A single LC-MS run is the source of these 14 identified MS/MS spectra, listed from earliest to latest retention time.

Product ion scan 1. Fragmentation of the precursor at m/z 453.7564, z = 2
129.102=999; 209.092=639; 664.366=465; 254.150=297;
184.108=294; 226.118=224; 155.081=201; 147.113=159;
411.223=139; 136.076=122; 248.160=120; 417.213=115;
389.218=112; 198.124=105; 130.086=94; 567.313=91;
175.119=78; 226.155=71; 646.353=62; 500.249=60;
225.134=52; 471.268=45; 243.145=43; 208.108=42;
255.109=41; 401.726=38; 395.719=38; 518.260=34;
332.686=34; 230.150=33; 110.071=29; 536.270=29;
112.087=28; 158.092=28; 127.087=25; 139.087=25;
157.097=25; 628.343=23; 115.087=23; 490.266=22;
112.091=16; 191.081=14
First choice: NKPGVYTK (confidence 85%)
PTMs: none
Monoisotopic mass: 905.4971 Da
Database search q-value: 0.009
Fragment annotation:
129.102 y1-H2O+
130.086 y1-NH3+
136.076 immonium Y
147.113 y1+
225.134 b2-H2O+
226.118 b2-NH3+
230.150 y2-H2O+
243.145 b2+
248.160 y2+
254.150 PGV internal
332.686 y6++
411.223 y3+
417.213 PGVY internal
518.260 PGVYT internal
567.313 y5+
646.353 y6-H2O+
664.366 y6+

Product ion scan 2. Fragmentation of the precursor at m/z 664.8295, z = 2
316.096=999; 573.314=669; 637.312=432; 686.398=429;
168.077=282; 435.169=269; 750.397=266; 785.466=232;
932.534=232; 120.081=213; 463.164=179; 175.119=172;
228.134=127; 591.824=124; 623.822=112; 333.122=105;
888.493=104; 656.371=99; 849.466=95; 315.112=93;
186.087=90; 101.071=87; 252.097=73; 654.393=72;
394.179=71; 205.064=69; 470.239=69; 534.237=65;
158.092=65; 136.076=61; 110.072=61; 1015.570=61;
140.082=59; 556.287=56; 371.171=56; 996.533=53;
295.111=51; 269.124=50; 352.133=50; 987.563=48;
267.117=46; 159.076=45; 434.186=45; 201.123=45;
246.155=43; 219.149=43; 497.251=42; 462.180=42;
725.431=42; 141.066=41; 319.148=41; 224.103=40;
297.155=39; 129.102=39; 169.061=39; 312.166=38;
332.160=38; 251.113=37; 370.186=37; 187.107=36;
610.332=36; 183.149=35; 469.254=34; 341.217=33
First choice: QGM[+15.9949]FVLPFM[+15.9949]AR (confidence 99%)
PTMs: oxidation on M3 and oxidation on M9
Monoisotopic mass: 1327.6417 Da
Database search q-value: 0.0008
Fragment annotation:
101.071 a1+
120.081 immonium F
158.092 a2+
168.077 b2-H2O+
169.061 b2-NH3+
175.119 y1+
186.087 b2+
205.064 GM[+15.9949] internal
246.155 y2+
267.117 M[+15.9949]F-CO internal
269.124 b3-CH4SO+
295.111 M[+15.9949]F internal
315.112 b3-H2O+
316.096 b3-NH3+
333.122 b3+
352.133 GM[+15.9949]F internal
394.179 M[+15.9949]FV internal
462.180 b4-H2O+
463.164 b4-NH3+
573.314 y5-CH4SO+
637.312 y5+
686.398 y6-CH4SO+
750.397 y6+
785.466 y7-CH4SO+
849.466 y7+
932.534 y8-CH4SO+
996.533 y8+

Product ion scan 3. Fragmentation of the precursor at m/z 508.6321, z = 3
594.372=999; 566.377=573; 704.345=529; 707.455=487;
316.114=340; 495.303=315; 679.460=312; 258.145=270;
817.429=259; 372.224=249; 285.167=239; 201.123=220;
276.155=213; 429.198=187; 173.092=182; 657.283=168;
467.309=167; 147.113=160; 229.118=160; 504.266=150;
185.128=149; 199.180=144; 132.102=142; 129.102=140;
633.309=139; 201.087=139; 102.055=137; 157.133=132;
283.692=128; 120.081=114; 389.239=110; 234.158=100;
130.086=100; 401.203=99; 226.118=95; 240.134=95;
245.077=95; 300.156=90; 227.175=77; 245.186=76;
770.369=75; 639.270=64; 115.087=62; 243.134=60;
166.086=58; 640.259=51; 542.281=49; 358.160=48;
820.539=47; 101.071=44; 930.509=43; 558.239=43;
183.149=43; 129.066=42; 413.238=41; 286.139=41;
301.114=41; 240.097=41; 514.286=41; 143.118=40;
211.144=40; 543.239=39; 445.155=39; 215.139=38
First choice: AGRPLVIIAEDIEK (confidence 99%)
PTMs: none
Monoisotopic mass: 1522.8719 Da
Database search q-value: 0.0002
Fragment annotation:
101.071 a2+
102.055 immonium E
129.066 b2+
129.102 y1-H2O+
130.086 y1-NH3+
147.113 y1+
157.133 IA-CO internal
173.092 AE-CO internal
183.149 PL-CO internal
185.128 IA internal
199.180 II-CO internal
201.087 AE internal
201.123 DI-CO internal
211.144 PL internal
215.139 IE-CO internal
227.175 II internal
229.118 DI internal
243.134 IE internal
245.077 ED internal
258.145 y2-H2O+
276.155 y2+
285.167 b3+
316.114 AED internal
358.160 EDI internal
389.239 y3+
429.198 IAED internal
467.309 a5+
495.303 b5+
504.266 y4+
566.377 a6+
594.372 b6+
633.309 y5+
679.460 a7+
704.345 y6+
707.455 b7+
817.429 y7+
820.539 b8+
930.509 y8+

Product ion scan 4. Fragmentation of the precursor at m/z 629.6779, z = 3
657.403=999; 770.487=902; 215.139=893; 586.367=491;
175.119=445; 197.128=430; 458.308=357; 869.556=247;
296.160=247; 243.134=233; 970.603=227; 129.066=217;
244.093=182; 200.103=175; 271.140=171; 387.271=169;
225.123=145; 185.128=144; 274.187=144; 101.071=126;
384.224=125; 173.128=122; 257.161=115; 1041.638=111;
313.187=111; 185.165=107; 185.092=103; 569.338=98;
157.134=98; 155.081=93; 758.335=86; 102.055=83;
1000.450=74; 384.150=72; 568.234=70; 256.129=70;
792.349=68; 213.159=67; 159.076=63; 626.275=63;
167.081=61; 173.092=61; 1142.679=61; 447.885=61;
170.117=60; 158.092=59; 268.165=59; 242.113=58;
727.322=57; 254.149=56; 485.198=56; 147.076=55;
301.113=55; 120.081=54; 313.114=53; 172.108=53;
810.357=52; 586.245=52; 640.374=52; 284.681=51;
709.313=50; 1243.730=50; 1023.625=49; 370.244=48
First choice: EIAGDGTTTATVLAQAIVR (confidence 99%)
PTMs: none
Monoisotopic mass: 1886.0109 Da
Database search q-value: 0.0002
Fragment annotation:
101.071 immonium Q
102.055 a1+
129.066 AG internal
155.081 TA-H2O internal
157.134 IA-CO internal
158.092 y1-NH3+
159.076 GT internal
172.108 AQ-CO internal
173.092 TA internal
175.119 y1+
185.128 IA internal
185.165 VL-CO internal
200.103 AQ internal
213.159 VL internal
215.139 a2+
225.123 b2-H2O+
243.134 b2+
244.093 AGD internal
257.161 y2-NH3+
271.140 AQA internal
274.187 y2+
296.160 b3-H2O+
301.113 AGDG internal
313.187 LAQ internal
370.244 y3-NH3+
384.224 LAQA internal
387.271 y3+
458.308 y4+
569.338 y5-NH3+
586.367 y5+
626.275 b7-H2O+
640.374 y6-NH3+
657.403 y6+
727.322 b8-H2O+
770.487 y7+
869.556 y8+
970.603 y9+
1000.450 b11-H2O+
1023.625 y10-H2O+
1041.638 y10+
1142.679 y11+
1243.730 y12+

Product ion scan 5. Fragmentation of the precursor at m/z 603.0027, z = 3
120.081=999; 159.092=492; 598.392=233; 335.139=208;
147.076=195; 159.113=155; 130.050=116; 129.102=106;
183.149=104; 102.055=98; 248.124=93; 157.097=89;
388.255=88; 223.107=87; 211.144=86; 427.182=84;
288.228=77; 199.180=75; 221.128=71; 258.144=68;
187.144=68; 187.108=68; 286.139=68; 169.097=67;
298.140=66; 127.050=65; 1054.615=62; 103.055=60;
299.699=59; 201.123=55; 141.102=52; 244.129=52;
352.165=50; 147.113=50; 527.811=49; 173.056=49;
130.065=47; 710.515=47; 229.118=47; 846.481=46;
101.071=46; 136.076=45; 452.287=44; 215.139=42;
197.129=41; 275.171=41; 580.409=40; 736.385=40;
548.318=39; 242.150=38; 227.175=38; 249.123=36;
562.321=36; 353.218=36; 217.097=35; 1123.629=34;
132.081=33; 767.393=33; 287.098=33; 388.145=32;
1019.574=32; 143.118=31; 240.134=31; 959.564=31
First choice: GDLGVELPAEEVPILQK (confidence 90%)
PTMs: none
Monoisotopic mass: 1805.9775 Da
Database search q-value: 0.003
Fragment annotation:
101.071 immonium Q
102.055 immonium E
129.102 y1-H2O+
147.113 y1+
173.056 b2+
258.144 a3+
275.171 y2+
286.139 b3+
299.699 y5++
388.255 y3+
562.321 y10++
598.392 y5+
1123.629 y10+

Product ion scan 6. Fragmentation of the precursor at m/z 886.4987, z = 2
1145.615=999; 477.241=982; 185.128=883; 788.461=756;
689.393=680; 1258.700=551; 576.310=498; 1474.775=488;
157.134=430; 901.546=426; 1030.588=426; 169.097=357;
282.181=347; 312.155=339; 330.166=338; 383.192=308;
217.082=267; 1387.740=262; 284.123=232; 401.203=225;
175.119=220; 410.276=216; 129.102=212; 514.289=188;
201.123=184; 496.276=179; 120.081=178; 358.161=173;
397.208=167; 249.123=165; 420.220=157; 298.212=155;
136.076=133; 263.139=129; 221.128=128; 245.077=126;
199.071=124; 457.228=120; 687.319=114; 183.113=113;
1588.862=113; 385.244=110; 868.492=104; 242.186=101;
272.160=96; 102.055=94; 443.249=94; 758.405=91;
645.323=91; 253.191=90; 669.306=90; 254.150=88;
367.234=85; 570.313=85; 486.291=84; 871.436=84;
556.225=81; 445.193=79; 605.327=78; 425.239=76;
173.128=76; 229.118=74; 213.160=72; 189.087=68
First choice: LALSEIDEIVLVGGSTR (confidence 99%)
PTMs: none
Monoisotopic mass: 1770.9727 Da
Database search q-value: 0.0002
Fragment annotation:
102.055 immonium E
157.134 a2+
173.128 LS-CO internal
175.119 y1+
183.113 LS-H2O internal
185.128 b2+
189.087 ST internal
199.071 SE-H2O internal
201.123 LS internal
213.160 IV internal
217.082 SE internal
229.118 ID internal
245.077 DE internal
254.150 ALS-H2O internal
272.160 ALS internal
298.212 b3+
312.155 LSE-H2O internal
330.166 LSE internal
358.161 EID internal
367.234 b4-H2O+
385.244 b4+
401.203 ALSE internal
420.220 y4+
443.249 LSEI internal
445.193 SEID internal
457.228 DEIV internal
477.241 y5+
486.291 a5+
496.276 b5-H2O+
514.289 b5+
576.310 y6+
689.393 y7+
788.461 y8+
871.436 b8+
901.546 y9+
1030.588 y10+
1145.615 y11+
1258.700 y12+
1387.740 y13+
1474.775 y14+

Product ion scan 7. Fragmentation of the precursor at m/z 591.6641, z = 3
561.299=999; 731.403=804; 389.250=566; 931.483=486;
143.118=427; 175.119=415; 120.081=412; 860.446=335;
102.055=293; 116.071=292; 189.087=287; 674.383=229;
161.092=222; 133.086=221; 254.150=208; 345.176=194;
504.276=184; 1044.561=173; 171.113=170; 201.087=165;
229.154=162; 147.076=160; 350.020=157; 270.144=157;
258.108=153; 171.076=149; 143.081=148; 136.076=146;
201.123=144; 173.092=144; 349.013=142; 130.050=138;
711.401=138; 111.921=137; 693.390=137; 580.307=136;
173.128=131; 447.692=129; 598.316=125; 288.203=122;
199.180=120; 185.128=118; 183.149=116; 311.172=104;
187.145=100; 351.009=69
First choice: STVGIGTLLAEGIGDTIR (confidence 99%)
PTMs: none
Monoisotopic mass: 1771.9680 Da
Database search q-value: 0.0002
Fragment annotation:
102.055 immonium E
143.118 GI-CO internal
161.092 a2+
171.076 b2-H2O+
171.113 GI internal
173.092 AE-CO internal
173.128 TV-CO internal
175.119 y1+
185.128 LA internal
189.087 b2+
201.087 AE internal
201.123 TV internal
258.108 AEG internal
270.144 b3-H2O+
288.203 y2+
345.176 b4+
389.250 y3+
504.276 y4+
561.299 y5+
598.316 b7-H2O+
674.383 y6+
711.401 b8-H2O+
731.403 y7+
860.446 y8+
931.483 y9+
1044.561 y10+

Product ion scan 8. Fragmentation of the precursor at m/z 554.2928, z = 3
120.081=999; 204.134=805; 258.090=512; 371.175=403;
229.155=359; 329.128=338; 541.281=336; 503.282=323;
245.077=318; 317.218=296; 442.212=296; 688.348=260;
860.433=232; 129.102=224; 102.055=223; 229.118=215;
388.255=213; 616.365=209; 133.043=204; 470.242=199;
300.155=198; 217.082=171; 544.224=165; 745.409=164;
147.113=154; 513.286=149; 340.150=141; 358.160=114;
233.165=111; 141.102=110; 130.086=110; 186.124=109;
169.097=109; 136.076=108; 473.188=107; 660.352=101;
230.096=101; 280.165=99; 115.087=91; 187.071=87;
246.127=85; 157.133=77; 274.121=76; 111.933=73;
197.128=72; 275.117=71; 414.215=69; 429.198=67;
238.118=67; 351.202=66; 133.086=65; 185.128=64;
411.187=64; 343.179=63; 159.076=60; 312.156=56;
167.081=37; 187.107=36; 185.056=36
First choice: APC[+57.0215]IVFIDELDAIGK (confidence 99%)
PTMs: carbamidomethylation on C3
Monoisotopic mass: 1659.8542 Da
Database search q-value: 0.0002
Fragment annotation:
102.055 immonium E
120.081 immonium F
129.102 y1-H2O+
130.086 y1-NH3+
133.043 immonium C(cam)
141.102 a2+
147.113 y1+
157.133 AI-CO internal
159.076 DA-CO internal
169.097 b2+
185.128 AI internal
186.124 y2-H2O+
187.071 DA internal
187.107 y2-NH3+
204.134 y2+
217.082 DE-CO internal
229.118 ID internal
230.096 PC[+57.0215]-CO internal
245.077 DE internal
246.127 C[+57.0215]I-CO internal
258.090 PC[+57.0215] internal
274.121 C[+57.0215]I internal
300.155 LDA internal
317.218 y3+
329.128 b3+
340.150 IDE-H2O internal
358.160 IDE internal
371.175 PC[+57.0215]I internal
388.255 y4+
414.215 a4+
429.198 ELDA internal
442.212 b4+
470.242 PC[+57.0215]IV internal
473.188 DELD internal
503.282 y5+
513.286 a5+
541.281 b5+
616.365 y6+
660.352 a6+
688.348 b6+
745.409 y7+
860.433 y8+

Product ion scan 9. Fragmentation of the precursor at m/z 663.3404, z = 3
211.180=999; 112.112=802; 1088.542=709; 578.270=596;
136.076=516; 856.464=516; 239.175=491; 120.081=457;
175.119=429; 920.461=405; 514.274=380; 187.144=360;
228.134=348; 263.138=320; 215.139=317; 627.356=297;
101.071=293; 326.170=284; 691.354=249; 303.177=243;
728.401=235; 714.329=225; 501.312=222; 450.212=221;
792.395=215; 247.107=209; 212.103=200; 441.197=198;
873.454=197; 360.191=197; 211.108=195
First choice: LNEEDLLAGLGATLQM[+15.9949]AGR (confidence 98%)
PTMs: oxidation on M16
Monoisotopic mass: 1987.0044 Da
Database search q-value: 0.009
Fragment annotation:
101.071 immonium Q
175.119 y1+
211.108 b2-NH3+
228.134 b2+
303.177 y3+
450.212 y4+
514.274 y5-CH4SO+
578.270 y5+
627.356 y6-CH4SO+
691.354 y6+
714.329 b6+
728.401 y7-CH4SO+
792.395 y7+
856.464 y9-CH4SO+
920.461 y9+

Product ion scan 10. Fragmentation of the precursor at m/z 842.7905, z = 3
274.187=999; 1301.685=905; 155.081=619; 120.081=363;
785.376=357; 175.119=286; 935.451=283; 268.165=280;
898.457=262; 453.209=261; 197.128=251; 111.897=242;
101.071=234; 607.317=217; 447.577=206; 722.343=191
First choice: QGVQGISDIITIPGLVNVDFADVR (confidence 90%)
PTMs: none
Monoisotopic mass: 2525.3490 Da
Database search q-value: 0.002
Fragment annotation:
101.071 a1+
120.081 immonium F
155.081 PG internal
175.119 y1+
268.165 IPG internal
274.187 y2+
453.209 b5-NH3+
607.317 y5+
722.343 y6+
785.376 b8+
898.457 b9+
935.451 y8+
1301.685 y12+

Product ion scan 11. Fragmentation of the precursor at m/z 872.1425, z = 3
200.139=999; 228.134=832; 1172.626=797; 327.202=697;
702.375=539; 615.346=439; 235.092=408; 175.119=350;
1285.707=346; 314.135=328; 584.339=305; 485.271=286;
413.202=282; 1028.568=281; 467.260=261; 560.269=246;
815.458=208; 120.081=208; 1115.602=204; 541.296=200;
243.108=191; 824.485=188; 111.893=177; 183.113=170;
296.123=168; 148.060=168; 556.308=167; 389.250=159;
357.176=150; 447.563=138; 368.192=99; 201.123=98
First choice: NLVSAVPSEVFSVLGSGVGLSPETLR (confidence 99%)
PTMs: none
Monoisotopic mass: 2613.4014 Da
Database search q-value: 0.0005
Fragment annotation:
120.081 immonium F
175.119 y1+
183.113 LS-H2O internal
200.139 a2+
201.123 LS internal
228.134 b2+
296.123 PSE-H2O internal
314.135 PSE internal
327.202 b3+
389.250 y3+
413.202 VPSE internal
467.260 b5-H2O+
485.271 b5+
560.269 PSEVF internal
584.339 b6+
615.346 y5+
702.375 y6+
815.458 y7+
1028.568 y10+
1115.602 y11+
1172.626 y12+
1285.707 y13+

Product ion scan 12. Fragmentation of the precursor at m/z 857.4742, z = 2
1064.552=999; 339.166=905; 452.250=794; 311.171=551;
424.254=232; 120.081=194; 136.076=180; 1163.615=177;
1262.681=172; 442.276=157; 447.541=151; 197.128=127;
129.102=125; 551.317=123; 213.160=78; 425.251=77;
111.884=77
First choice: [-17.0265]-QAGVIVVPGSSFFPGLR (confidence 90%)
PTMs: cyclisation to pyroglutamate on the N-terminus
Monoisotopic mass: 1712.9250 Da
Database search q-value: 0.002
Fragment annotation:
120.081 immonium F
197.128 VP internal
213.160 VI internal
311.171 a4+
339.166 b4+
424.254 a5+
425.251 y4-NH3+
442.276 y4+
452.250 b5+
551.317 b6+
1064.552 y10+
1163.615 y11+
1262.681 y12+

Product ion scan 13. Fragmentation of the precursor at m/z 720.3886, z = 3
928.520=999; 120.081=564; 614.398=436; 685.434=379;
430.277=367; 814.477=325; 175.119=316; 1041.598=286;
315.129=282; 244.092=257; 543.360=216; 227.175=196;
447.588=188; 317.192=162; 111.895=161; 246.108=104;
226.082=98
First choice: TSGFAGADLANLINEAALLAAR (confidence 90%)
PTMs: none
Monoisotopic mass: 2158.1382 Da
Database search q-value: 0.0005
Fragment annotation:
120.081 immonium F
175.119 y1+
226.082 NE-H2O internal
227.175 LI internal
244.092 NE internal
246.108 b3+
315.129 NEA internal
317.192 y3+
430.277 y4+
543.360 y5+
614.398 y6+
685.434 y7+
814.477 y8+
928.520 y9+
1041.598 y10+

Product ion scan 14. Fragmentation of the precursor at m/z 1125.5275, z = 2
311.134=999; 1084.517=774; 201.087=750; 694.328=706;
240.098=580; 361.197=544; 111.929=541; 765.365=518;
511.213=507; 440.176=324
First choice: [-17.0265]-QQAEAEGLDQIFTAAGFEWR (confidence 90%)
PTMs: cyclisation to pyroglutamate on the N-terminus
Monoisotopic mass: 2249.0389 Da
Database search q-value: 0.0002
Fragment annotation:
201.087 AE internal
240.098 b2+
311.134 b3+
361.197 y2+
440.176 b4+
511.213 b5+
694.328 y5+
765.365 y6+
1084.517 y9+

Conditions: Taxonomy: Synechococcus elongatus PCC 7942 = FACHB-805. Sample conditions: strain: PCC 7942; material: isolated thylakoid membranes; genotype: wild type; medium: BG11; treatment: growth light (40 µmol photons m-2 s-1); time: 14 days. The digest was prepared with trypsin. Note that the instrument was Q Exactive.